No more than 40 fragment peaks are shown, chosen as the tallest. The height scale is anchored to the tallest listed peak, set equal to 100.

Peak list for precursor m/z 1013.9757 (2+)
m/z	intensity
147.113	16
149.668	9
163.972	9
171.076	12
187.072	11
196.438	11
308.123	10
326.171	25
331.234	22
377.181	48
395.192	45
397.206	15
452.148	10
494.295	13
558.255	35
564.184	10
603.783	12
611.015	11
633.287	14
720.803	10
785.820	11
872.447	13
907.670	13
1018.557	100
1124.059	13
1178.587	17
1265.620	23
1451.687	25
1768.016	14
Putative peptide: [-17.0265]-QLTSYGESC[+57.0215]PGLEQYAIK
Posterior probability: 99%
Theoretical neutral mass: 2025.9354 Da; Error: +0.7 ppm; Matched intensity: 65%; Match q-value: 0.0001; Protein: T-complex protein 1 subunit theta (CCT8, A0A671WRU4); Taxon: Sparus aurata; Stretches of unproven order: Q1-T3, S4-Y5, P10-Q14, A16-I17
Matched peaks:
- y9, 1018.557
- b4-H2O, 395.192
- b5-H2O, 558.255
- y13, 1451.687
- b3, 326.171
- y11, 1265.620
- y3, 331.234
- y10, 1178.587
- y1, 147.113
- PGLE internal, 397.206
- b6, 633.287
- y4, 494.295
- GE internal, 187.072
- SYG internal, 308.123

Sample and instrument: The sample was sourced from Sparus aurata. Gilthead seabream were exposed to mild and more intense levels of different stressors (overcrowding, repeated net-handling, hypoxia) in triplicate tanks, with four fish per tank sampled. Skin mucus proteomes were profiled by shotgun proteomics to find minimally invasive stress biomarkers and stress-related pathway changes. Proteins were digested with trypsin. Spectra from Q Exactive.